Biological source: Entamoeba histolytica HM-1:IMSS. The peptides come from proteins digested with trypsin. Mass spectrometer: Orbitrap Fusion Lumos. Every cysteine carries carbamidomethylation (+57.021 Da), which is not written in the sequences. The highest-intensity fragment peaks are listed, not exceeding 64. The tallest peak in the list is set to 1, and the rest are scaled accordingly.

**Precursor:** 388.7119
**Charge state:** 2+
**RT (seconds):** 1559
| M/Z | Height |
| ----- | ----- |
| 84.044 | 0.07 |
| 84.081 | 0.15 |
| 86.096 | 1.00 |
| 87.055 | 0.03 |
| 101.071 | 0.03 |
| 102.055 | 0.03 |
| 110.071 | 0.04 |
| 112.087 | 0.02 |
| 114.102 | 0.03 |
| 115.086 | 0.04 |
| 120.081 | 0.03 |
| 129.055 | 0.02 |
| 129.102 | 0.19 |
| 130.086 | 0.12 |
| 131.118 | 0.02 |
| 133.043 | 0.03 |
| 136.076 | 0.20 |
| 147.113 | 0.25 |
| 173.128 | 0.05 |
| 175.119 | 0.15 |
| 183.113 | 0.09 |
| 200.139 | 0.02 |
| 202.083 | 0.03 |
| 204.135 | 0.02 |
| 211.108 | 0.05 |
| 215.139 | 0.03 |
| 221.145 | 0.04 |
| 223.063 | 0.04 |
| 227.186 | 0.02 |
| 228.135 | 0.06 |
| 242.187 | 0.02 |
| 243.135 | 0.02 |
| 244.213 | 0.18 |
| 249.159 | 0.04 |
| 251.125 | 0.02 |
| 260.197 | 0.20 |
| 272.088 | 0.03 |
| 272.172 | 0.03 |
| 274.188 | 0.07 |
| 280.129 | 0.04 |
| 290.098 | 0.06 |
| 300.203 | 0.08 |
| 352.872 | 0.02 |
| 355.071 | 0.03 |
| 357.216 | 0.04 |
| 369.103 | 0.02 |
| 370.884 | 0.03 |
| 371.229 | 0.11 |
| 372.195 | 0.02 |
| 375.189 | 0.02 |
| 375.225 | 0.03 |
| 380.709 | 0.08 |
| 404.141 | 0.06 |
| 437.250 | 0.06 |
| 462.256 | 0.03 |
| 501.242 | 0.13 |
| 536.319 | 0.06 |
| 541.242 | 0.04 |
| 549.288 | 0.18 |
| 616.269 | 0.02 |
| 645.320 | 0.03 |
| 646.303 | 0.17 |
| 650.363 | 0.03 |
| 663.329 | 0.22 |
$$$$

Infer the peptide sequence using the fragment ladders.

Precursor m/z 388.7119 at 2+ works out to 775.409 Da neutral mass.

y ladder as read from the C-terminus, with water plus a proton (19.018) as the base:
y1 147.113: +128.095 = K
y2 260.197: +113.084 = L/I
y3 375.225: +115.028 = D
y4 462.256: +87.031 = S
y5 549.288: +87.032 = S
y6 663.329: +114.041 = N
What remains between the final y ion and the whole peptide (MH+)? 113.09 = L/I

LNSSDLK matches; calculated mass 775.408 Da. Caveat: nothing in these steps tells L from I.

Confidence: 0.99
Peak identities:
- 84.081: immonium K-NH3
- 86.096: immonium L/I
- 87.055: immonium N
- 129.102: y1-H2O
- 130.086: y1-NH3
- 147.113: y1
- 200.139: a2
- 202.083: int NS
- 211.108: b2-NH3
- 228.135: b2
- 242.187: y2-H2O
- 260.197: y2
- 272.088: int SSD-H2O
- 290.098: int SSD
- 357.216: y3-H2O
- 375.225: y3
- 404.141: int NSSD
- 462.256: y4
- 549.288: y5
- 645.320: y6-H2O
- 646.303: y6-NH3
- 663.329: y6